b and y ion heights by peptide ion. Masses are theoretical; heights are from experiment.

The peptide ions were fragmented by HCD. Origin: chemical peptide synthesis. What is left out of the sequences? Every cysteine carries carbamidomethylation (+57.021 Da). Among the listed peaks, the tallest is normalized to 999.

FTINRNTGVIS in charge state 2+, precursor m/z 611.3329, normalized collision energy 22
106.05 = 13 "y1"
219.13 = 354 "y2"
249.12 = 37 "b2"
318.20 = 8 "y3"
375.22 = 10 "y4"
424.22 = 6 "b7^2"
452.74 = 57 "b8^2"
476.27 = 17 "y5"
487.27 = 25 "y9^2"
502.27 = 408 "b9^2"
537.80 = 10 "y10^2"
558.81 = 370 "b10^2"
590.31 = 5 "y6"
632.35 = 15 "b5"
746.39 = 33 "b6"
746.42 = 33 "y7"
847.44 = 42 "b7"
860.46 = 56 "y8"
904.46 = 95 "b8"
973.54 = 70 "y9"
1003.53 = 999 "b9"
1074.59 = 9 "y10"
1116.62 = 19 "b10"

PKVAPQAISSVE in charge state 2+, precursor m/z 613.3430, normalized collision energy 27
148.06 = 524 "y1"
226.15 = 152 "b2"
247.13 = 547 "y2"
325.22 = 79 "b3"
334.16 = 121 "y3"
346.71 = 112 "b7^2"
396.26 = 581 "b4"
403.25 = 253 "b8^2"
421.19 = 343 "y4"
446.77 = 159 "b9^2"
490.28 = 229 "b10^2"
493.31 = 34 "b5"
534.28 = 106 "y5"
539.82 = 277 "b11^2"
605.31 = 78 "y6"
621.37 = 214 "b6"
692.41 = 361 "b7"
805.49 = 999 "b8"
830.43 = 505 "y8"
892.53 = 352 "b9"
901.46 = 58 "y9"
979.56 = 663 "b10"
1000.53 = 29 "y10"
1078.63 = 425 "b11"
1128.63 = 48 "y11"

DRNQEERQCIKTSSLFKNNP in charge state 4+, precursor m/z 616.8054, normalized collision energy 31
116.07 = 999 "y1"
230.11 = 64 "y2"
464.72 = 42 "b7^2"
472.25 = 73 "y4"
504.26 = 39 "y9^2"
514.24 = 135 "b4"
520.25 = 263 "b12^3"
528.74 = 39 "b8^2"
549.26 = 76 "b13^3"
568.31 = 75 "y10^2"
578.27 = 56 "b14^3"
608.76 = 267 "b9^2"
619.32 = 216 "y5"
643.28 = 133 "b5"
664.99 = 127 "b16^3"
665.30 = 498 "b10^2"
707.69 = 296 "b17^3"
729.35 = 666 "b11^2"
732.40 = 54 "y6"
745.70 = 380 "b18^3"
783.72 = 534 "b19^3"
783.73 = 534 "y19^3"
819.44 = 75 "y7"
906.47 = 52 "y8"
923.45 = 111 "b15^2"
996.98 = 133 "b16^2"

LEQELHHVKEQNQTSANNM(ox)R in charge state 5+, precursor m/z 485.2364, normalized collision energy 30
175.12 = 251 "y1"
218.60 = 70 "y3^2"
243.13 = 935 "b2"
275.62 = 148 "y4^2"
311.14 = 59 "y5^2"
322.15 = 299 "y2"
371.19 = 84 "b3"
372.20 = 614 "b9^3"
436.20 = 843 "y3"
444.22 = 58 "b7^2"
457.91 = 87 "b11^3"
469.21 = 374 "y8^2"
495.92 = 134 "b12^3"
500.24 = 153 "b4"
538.61 = 112 "b13^3"
550.24 = 999 "y4"
572.29 = 56 "b14^3"
613.32 = 138 "b5"
621.28 = 326 "y5"
622.33 = 270 "b10^2"
686.35 = 203 "b11^2"
708.31 = 195 "y6"
727.35 = 100 "y18^3"
743.38 = 146 "b12^2"
807.41 = 114 "b13^2"

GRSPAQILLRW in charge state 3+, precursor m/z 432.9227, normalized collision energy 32
199.61 = 48 "b4^2"
205.10 = 215 "y1"
214.13 = 58 "b2"
235.13 = 71 "b5^2"
299.16 = 84 "b6^2"
301.16 = 355 "b3"
361.20 = 122 "y2"
469.25 = 714 "b5"
474.28 = 650 "y3"
587.37 = 999 "y4"
597.31 = 815 "b6"
700.45 = 502 "y5"
710.39 = 153 "b7"
828.51 = 50 "y6"

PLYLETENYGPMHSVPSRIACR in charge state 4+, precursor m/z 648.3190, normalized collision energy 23
175.12 = 60 "y1"
211.14 = 601 "b2"
374.21 = 333 "b3"
394.88 = 22 "y10^3"
430.23 = 48 "y7^2"
470.91 = 183 "y12^3"
487.29 = 120 "b4"
489.92 = 114 "y13^3"
519.27 = 19 "y4"
523.28 = 93 "y9^2"
544.27 = 95 "y14^3"
582.28 = 128 "y15^3"
591.81 = 123 "y10^2"
616.33 = 135 "b5"
625.30 = 127 "y16^3"
657.33 = 63 "y11^2"
658.98 = 286 "y17^3"
691.34 = 26 "b18^3"
701.99 = 425 "y18^3"
705.86 = 218 "y12^2"
717.38 = 44 "b6"
734.37 = 363 "y13^2"
739.69 = 442 "y19^3"
794.04 = 999 "y20^3"
815.90 = 109 "y14^2"
831.74 = 134 "y21^3"
846.42 = 59 "b7"
872.92 = 121 "y15^2"
937.44 = 48 "y16^2"
960.47 = 71 "b8"
987.97 = 72 "y17^2"
1052.49 = 70 "y18^2"

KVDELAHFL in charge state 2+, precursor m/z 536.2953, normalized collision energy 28
132.10 = 235 "y1"
228.17 = 91 "b2"
279.17 = 424 "y2"
343.20 = 66 "b3"
397.21 = 999 "b7^2"
416.23 = 257 "y3"
470.75 = 356 "b8^2"
472.24 = 33 "b4"
472.25 = 33 "y8^2"
487.27 = 120 "y4"
585.32 = 35 "b5"
600.35 = 67 "y5"
656.36 = 324 "b6"
729.39 = 80 "y6"
793.42 = 514 "b7"
844.42 = 434 "y7"
943.49 = 254 "y8"

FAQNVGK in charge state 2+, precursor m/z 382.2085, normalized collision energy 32
147.11 = 275 "y1"
204.13 = 646 "y2"
219.11 = 273 "b2"
303.20 = 392 "y3"
347.17 = 20 "b3"
417.25 = 420 "y4"
461.21 = 24 "b4"
545.30 = 434 "y5"
616.34 = 999 "y6"

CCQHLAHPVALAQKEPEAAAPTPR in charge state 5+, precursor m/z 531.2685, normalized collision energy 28
175.12 = 20 "y1"
235.64 = 446 "y4^2"
271.16 = 64 "y5^2"
272.17 = 119 "y2"
321.07 = 11 "b2"
368.50 = 8 "b9^3"
373.22 = 92 "y3"
392.18 = 22 "b10^3"
432.23 = 7 "y12^3"
449.13 = 8 "b3"
454.19 = 56 "b7^2"
455.24 = 7 "y9^2"
470.27 = 999 "y4"
496.24 = 15 "b13^3"
502.71 = 13 "b8^2"
541.31 = 142 "y5"
552.25 = 88 "b9^2"
581.95 = 21 "b15^3"
586.19 = 10 "b4"
587.77 = 109 "b10^2"
612.35 = 34 "y6"
614.30 = 19 "b16^3"
644.31 = 115 "b11^2"
657.32 = 198 "b17^3"
679.83 = 92 "b12^2"
681.00 = 497 "b18^3"
683.36 = 31 "y13^2"
704.68 = 496 "b19^3"
728.35 = 75 "b20^3"
743.86 = 78 "b13^2"
770.31 = 15 "b6"
775.42 = 23 "y15^2"
807.90 = 15 "b14^2"
872.42 = 40 "b15^2"
907.37 = 60 "b7"
909.48 = 13 "y9"
1020.99 = 9 "b18^2"